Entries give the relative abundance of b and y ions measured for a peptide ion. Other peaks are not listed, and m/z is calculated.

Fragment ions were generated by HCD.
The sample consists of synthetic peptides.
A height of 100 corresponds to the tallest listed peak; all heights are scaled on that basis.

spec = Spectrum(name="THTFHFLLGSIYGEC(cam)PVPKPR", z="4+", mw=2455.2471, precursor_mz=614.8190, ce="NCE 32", ions={175.119: (12, "y1"), 239.114: (17, "b2"), 249.163: (14, "y4²⁺"), 272.172: (19, "y2"), 312.648: (26, "b5²⁺"), 347.224: (9, "y6²⁺"), 386.182: (57, "b6²⁺"), 427.239: (15, "y7²⁺"), 442.724: (40, "b7²⁺"), 497.319: (100, "y4"), 499.266: (12, "b8²⁺"), 520.271: (25, "y9²⁺"), 527.777: (12, "b9²⁺"), 535.268: (5, "b14³⁺"), 571.293: (19, "b10²⁺"), 601.803: (46, "y10²⁺"), 624.289: (31, "b5"), 627.835: (7, "b11²⁺"), 658.345: (8, "y11²⁺"), 693.441: (76, "y6"), 701.861: (8, "y12²⁺"), 709.367: (7, "b12²⁺"), 730.372: (36, "y13²⁺"), 737.878: (9, "b13²⁺"), 771.357: (20, "b6"), 786.914: (14, "y14²⁺"), 802.399: (12, "b14²⁺"), 843.456: (12, "y15²⁺"), 853.471: (22, "y7"), 884.441: (14, "b7"), 982.514: (9, "y8"), 985.519: (7, "y17²⁺"), 997.525: (10, "b8"), 1039.535: (25, "y9"), 1141.579: (7, "b10"), 1202.599: (23, "y10")})

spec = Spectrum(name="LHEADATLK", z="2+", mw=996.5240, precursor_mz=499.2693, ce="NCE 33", ions={147.113: (27, "y1"), 251.150: (68, "b2"), 260.197: (16, "y2"), 361.245: (8, "y3"), 380.193: (17, "b3"), 432.282: (16, "y4"), 442.727: (100, "y8²⁺"), 451.230: (3, "b4"), 547.309: (5, "y5"), 566.257: (7, "b5"), 618.346: (23, "y6"), 637.294: (8, "b6"), 738.342: (12, "b7"), 747.388: (69, "y7"), 851.426: (2, "b8"), 884.447: (6, "y8")})

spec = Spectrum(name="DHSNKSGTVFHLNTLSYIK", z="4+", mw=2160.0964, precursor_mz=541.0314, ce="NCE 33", ions={147.113: (100, "y1"), 253.093: (98, "b2"), 260.197: (21, "y2"), 335.151: (17, "b6²⁺"), 340.125: (11, "b3"), 363.662: (11, "b7²⁺"), 404.191: (19, "b11³⁺"), 423.260: (15, "y3"), 479.901: (28, "b13³⁺"), 510.292: (45, "y4"), 513.583: (11, "b14³⁺"), 544.809: (32, "y9²⁺"), 580.288: (19, "b16³⁺"), 582.263: (13, "b5"), 605.784: (57, "b11²⁺"), 618.343: (43, "y10²⁺"), 623.376: (15, "y5"), 637.011: (25, "y17³⁺"), 662.326: (17, "b12²⁺"), 667.877: (13, "y11²⁺"), 672.338: (9, "b18³⁺"), 718.401: (17, "y12²⁺"), 719.347: (15, "b13²⁺"), 724.424: (36, "y6"), 746.912: (36, "y13²⁺"), 769.871: (19, "b14²⁺"), 790.428: (47, "y14²⁺"), 826.413: (13, "b15²⁺"), 838.467: (70, "y7"), 854.475: (9, "y15²⁺"), 869.929: (26, "b16²⁺"), 951.551: (28, "y8"), 1073.501: (11, "b10")})

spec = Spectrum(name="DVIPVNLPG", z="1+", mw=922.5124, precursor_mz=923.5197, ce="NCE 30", ions={173.092: (77, "y2"), 215.103: (52, "b2"), 286.176: (10, "y3"), 328.187: (34, "b3"), 400.219: (7, "y4"), 425.239: (19, "b4"), 524.308: (10, "b5"), 596.340: (53, "y6"), 638.351: (100, "b6"), 751.435: (56, "b7")})